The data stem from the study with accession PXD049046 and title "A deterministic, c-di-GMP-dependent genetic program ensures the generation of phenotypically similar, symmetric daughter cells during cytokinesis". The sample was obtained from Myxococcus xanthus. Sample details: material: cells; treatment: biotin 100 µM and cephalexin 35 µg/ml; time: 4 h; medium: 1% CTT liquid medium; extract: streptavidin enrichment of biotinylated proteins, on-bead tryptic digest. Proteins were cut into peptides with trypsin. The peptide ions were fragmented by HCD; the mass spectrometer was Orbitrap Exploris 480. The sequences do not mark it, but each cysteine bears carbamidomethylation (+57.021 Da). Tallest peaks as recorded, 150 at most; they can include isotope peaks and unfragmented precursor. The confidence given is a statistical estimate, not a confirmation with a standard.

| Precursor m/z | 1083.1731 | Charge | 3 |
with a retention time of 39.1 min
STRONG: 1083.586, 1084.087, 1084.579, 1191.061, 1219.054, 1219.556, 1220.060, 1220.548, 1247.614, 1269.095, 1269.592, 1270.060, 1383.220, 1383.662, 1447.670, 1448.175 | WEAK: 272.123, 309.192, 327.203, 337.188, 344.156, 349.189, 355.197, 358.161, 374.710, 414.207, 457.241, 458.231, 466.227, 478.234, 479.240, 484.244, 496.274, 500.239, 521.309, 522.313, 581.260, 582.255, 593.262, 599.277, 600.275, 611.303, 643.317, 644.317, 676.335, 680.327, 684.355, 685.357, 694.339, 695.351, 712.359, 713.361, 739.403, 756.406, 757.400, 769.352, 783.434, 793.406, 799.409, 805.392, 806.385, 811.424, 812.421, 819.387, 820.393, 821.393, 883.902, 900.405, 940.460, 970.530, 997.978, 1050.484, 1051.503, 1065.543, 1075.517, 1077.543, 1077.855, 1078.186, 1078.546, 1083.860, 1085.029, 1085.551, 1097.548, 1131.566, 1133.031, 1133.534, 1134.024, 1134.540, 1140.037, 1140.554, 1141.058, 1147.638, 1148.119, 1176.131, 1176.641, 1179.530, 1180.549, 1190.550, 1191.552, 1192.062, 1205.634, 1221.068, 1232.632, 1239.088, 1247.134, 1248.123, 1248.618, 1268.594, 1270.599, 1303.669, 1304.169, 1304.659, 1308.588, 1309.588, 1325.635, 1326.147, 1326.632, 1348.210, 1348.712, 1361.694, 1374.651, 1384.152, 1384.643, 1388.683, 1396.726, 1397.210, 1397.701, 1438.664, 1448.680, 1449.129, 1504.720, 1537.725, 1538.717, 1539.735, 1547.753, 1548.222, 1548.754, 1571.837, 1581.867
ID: GPSLEDIVGDVGDDIEVTKEETENIDEMAK
Conf.: very high, 99%
Monoisotopic mass: 3246.4973 Da
Error: +0.0 ppm
Identified fragments: y21(2+) M+1 (1191.061), y22(2+) (1219.054), y23(2+) (1268.594), y20(2+) M+1 (1133.534), b8 (811.424), y21(2+) (1190.550), b7 (712.359), b6-H2O (581.260), b6 (599.277), b7 M+1 (713.361), b5 (484.244), y11 (1308.588), y4 (478.234), b4-H2O (337.188), b7-H2O (694.339), y13 (1537.725), y20(2+) (1133.031), y13 M+1 (1538.717), y7 (820.393), a4 (327.203), y11 M+1 (1309.588), y26-NH3(2+) (1438.664), b8 M+1 (812.421), b5-H2O (466.227), y5 (593.262), y3 (349.189), b6 M+1 (600.275), b4 (355.197), b8-H2O (793.406), y10 (1179.530), y7 M+1 (821.393), y9 (1050.484), y13(2+) (769.352), int. LED (358.161), a8 (783.434), y4 M+1 (479.240), int. TENI (458.231)